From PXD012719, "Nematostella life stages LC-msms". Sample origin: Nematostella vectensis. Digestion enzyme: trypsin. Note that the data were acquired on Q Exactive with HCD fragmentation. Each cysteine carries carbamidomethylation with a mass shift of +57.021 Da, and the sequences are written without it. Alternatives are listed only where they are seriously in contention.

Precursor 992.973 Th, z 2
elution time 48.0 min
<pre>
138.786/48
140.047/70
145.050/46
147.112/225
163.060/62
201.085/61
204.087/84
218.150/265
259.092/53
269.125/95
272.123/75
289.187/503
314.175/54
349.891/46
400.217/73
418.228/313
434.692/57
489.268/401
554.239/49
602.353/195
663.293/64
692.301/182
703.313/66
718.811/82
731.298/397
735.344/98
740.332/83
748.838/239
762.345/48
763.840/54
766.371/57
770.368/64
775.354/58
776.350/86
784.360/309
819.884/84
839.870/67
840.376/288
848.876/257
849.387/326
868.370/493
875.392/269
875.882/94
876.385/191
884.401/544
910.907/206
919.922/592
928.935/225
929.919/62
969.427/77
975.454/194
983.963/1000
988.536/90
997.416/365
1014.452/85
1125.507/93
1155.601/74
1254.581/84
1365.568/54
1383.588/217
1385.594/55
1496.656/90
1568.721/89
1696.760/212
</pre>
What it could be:
#1 ERENAMHEKEELAEAAK: 99%
PTMs: none; Share of listed intensity explained: 73%; Bonds covered: 9 of 16; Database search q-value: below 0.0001; From protein: FERM domain-containing protein (NEMVEDRAFT_v1g247943, A7SXF9); Species: Nematostella vectensis; Residues whose order the peaks leave open: E1-H7
Peak labels:
  147.11 y1 +K
  218.15 y2 +A
  289.19 y3 +A
  418.23 y4 +E
  489.27 y5 +A
  602.35 y6 +L
  988.54 y9 +KEE
  868.37 b7
  997.42 b8 +E
  1125.51 b9 +K
  1383.59 b11 +EE
  692.30 b11^2
  748.84 b12^2 +L
  784.36 b13^2 +A
  1696.76 b14 +E
  848.88 b14^2
  884.40 b15^2 +A
  919.92 b16^2 +A
  400.22 y4-H2O
  269.13 b2-NH3
  1365.57 b11-H2O
  740.33 b12-NH3^2
  775.35 b13-H2O^2
  839.87 b14-H2O^2
  840.38 b14-NH3^2
  875.39 b15-H2O^2
  875.88 b15-NH3^2
  910.91 b16-H2O^2
  983.96 p-H2O^2
  201.09 internal-AE
  259.09 internal-EE
  272.12 internal-AEA
  876.39 b15-NH3^2 M+1